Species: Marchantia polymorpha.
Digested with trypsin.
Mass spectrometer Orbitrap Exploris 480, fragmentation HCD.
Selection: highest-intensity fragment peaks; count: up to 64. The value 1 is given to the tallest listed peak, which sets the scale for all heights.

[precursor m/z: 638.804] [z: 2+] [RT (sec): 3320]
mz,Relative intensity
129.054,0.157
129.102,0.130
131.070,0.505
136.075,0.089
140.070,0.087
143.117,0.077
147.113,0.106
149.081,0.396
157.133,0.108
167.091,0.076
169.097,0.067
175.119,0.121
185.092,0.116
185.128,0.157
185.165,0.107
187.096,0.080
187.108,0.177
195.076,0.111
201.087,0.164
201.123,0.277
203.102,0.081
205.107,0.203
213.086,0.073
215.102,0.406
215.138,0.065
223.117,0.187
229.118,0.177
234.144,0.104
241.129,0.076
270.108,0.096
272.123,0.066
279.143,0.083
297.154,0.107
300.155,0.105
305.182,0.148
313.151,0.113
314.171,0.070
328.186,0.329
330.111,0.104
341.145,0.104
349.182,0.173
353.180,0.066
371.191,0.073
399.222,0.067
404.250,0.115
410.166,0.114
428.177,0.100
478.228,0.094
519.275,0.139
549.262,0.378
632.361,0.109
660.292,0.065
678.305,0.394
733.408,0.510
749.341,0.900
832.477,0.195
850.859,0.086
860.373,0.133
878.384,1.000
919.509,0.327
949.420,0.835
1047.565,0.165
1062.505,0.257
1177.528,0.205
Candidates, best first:
1) VDLAEAEAESSR 0.99
Theoretical neutral mass: 1275.5943 Da
Measured neutral mass: 1275.593 Da
Residues the ladder does not order: none
Assignments: int LA-28 at 157.133 | y1 at 175.119 | int LA at 185.128 | a2 at 187.108 | int AE at 201.087 | int DL-28 at 201.123 | b2 at 215.102 | int DL at 229.118 | int AEA at 272.123 | int DLA at 300.155 | int LAE at 314.171 | b3 at 328.186 | y3 at 349.182 | b4 at 399.222 | y4 at 478.228 | y5 at 549.262 | y6-18 at 660.292 | y6 at 678.305 | y7 at 749.341 | y8-18 at 860.373 | y8 at 878.384 | y9 at 949.420 | y10 at 1062.505 | y11 at 1177.528
Probably co-isolated: ETGASVTLDVASK [z=2] - y1 at 147.113 | y2 at 234.144 | y3 at 305.182 | y4 at 404.250 | y5 at 519.275 | y6 at 632.361 | y7 at 733.408 | y8 at 832.477 | y9 at 919.509 | y11 at 1047.565